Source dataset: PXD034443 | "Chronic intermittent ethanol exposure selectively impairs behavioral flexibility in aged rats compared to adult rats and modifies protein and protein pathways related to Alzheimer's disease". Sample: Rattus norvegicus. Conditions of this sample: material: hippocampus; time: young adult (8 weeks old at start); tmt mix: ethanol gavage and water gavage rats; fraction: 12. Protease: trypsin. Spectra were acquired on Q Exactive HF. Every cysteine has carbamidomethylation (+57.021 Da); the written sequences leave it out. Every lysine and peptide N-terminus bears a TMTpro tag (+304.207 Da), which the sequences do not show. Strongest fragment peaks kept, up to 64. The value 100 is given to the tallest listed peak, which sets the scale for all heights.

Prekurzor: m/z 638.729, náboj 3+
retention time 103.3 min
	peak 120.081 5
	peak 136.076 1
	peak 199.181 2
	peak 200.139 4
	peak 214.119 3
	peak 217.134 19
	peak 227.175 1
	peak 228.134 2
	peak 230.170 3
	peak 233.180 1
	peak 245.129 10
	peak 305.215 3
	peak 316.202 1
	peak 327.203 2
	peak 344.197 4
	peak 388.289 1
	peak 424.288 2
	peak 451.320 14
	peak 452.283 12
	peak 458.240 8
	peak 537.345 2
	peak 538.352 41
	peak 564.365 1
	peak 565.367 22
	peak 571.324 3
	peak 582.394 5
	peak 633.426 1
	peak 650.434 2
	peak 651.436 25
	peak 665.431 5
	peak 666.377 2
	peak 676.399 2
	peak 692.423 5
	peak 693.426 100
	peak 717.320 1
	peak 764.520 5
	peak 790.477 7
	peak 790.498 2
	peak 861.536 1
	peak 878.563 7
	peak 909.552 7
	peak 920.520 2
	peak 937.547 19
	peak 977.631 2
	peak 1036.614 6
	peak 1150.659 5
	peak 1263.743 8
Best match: FLQPFVNLLSK
Chance of being right: 0.99
Mods: only the fixed ones
Backbone bonds with an ion: 10 of 10
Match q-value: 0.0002
Precursor neutral mass: 1913.165 Da
Residues the ladder does not order: none
Fragment ions: 120.081: Imm-F, 199.181: LL-CO internal, 200.139: NL-CO internal, 214.119: VN internal, 217.134: PF-CO internal, 227.175: LL internal, 228.134: NL internal, 245.129: PF internal, 305.215: whole tag, 327.203: VNL internal, 344.197: PFV internal, 424.288: a1, 451.320: y1, 452.283: b1, 458.240: PFVN internal, 538.352: y2, 565.367: b2, 571.324: PFVNL internal, 633.426: y3-H2O, 651.436: y3, 665.431: a3, 676.399: b3-NH3, 693.426: b3, 764.520: y4, 790.477: b4, 861.536: y5-NH3, 878.563: y5, 909.552: a5, 920.520: b5-NH3, 937.547: b5, 977.631: y6, 1036.614: b6, 1150.659: b7, 1263.743: b8